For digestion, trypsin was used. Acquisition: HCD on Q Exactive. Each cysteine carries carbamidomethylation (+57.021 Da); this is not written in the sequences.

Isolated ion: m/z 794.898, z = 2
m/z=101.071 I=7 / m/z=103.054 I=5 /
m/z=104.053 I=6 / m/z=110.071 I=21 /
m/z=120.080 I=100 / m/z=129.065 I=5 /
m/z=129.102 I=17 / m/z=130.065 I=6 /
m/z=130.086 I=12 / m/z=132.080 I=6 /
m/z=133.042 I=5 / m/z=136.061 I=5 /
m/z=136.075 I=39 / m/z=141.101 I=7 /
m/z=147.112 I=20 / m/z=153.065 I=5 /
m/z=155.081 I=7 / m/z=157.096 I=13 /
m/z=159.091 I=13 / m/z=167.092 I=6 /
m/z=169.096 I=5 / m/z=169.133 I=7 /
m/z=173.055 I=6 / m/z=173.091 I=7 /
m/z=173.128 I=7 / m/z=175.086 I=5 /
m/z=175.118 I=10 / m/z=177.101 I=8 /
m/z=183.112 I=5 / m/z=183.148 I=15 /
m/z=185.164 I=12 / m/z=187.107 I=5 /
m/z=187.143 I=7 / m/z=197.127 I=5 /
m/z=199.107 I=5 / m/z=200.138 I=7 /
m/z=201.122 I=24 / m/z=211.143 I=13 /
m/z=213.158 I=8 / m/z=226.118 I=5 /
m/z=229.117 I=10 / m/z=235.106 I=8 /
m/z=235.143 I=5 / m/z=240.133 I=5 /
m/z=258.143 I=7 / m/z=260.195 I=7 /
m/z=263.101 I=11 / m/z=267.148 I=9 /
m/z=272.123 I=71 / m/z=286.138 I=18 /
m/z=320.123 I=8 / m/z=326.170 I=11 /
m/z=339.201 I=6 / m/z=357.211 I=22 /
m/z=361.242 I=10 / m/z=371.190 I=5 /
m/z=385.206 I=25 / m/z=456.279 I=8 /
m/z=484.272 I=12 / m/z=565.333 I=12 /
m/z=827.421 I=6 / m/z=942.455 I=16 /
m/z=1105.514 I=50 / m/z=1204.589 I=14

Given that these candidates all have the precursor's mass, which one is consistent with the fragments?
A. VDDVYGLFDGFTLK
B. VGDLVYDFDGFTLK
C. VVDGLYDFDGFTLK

It's B: VGDLVYDFDGFTLK.

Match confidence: almost certain, 99%
Marked peaks: 120.08 (imm. F) | 129.10 (a2+) | 130.09 (y1-NH3+) | 136.08 (imm. Y) | 147.11 (y1+) | 157.10 (b2+) | 173.06 (internal GD) | 185.16 (internal LV-CO) | 201.12 (internal DL-CO) | 213.16 (internal LV) | 229.12 (internal DL) | 235.11 (internal DF-CO) | 260.20 (y2+) | 263.10 (internal DF) | 272.12 (b3+) | 286.14 (internal GDL) | 320.12 (internal FDG) | 357.21 (a4+) | 361.24 (y3+) | 385.21 (b4+) | 456.28 (a5+) | 484.27 (b5+) | 565.33 (y5+) | 827.42 (y7+) | 942.46 (y8+) | 1105.51 (y9+) | 1204.59 (y10+)